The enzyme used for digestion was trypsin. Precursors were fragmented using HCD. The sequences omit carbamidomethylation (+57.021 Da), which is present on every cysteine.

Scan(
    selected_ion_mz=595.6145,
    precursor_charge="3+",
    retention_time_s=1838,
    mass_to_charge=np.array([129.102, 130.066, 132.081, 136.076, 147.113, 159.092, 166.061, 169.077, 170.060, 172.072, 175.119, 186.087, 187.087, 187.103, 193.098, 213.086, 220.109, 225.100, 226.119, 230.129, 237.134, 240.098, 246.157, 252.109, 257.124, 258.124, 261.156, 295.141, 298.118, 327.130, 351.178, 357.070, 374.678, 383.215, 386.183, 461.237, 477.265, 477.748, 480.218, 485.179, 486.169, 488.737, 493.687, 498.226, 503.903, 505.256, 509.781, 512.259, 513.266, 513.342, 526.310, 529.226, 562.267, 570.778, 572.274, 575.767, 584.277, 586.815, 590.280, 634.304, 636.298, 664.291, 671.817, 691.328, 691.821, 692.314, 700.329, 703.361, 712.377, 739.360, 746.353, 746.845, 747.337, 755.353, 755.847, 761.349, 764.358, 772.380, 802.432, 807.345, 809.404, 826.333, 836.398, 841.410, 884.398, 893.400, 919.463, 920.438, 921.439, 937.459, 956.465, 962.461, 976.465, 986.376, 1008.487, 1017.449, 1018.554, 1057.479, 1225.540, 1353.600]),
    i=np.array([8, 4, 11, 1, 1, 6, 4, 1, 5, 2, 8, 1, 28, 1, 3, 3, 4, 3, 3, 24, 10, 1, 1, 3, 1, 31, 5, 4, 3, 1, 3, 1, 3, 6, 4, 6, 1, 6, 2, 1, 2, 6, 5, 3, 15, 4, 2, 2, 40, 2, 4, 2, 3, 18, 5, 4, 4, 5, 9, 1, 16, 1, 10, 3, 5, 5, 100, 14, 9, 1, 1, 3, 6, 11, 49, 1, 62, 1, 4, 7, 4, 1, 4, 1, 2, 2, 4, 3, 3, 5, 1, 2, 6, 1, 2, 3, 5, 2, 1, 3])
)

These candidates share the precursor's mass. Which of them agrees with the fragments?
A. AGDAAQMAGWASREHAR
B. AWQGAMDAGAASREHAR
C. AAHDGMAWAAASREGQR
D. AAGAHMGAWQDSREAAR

Answer: B
Count of matched b and y ions: 7 for A, 13 for B, 1 for C and 2 for D.

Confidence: 99%
Peak assignments: 159.092 Imm-W, 175.119 y1, 186.087 internal QG, 230.129 a2, 246.157 y2, 257.124 internal QGA, 258.124 b2, 383.215 y3, 386.183 b3, 477.748 y9++, 512.259 y4, 513.266 y10++, 562.267 y11-NH3++, 570.778 y11++, 636.298 y12++, 671.817 y13++, 691.328 y14-H2O++, 691.821 y14-NH3++, 700.329 y14++, 755.353 y15-H2O++, 755.847 y15-NH3++, 764.358 y15++, 809.404 y7-NH3, 937.459 y9-NH3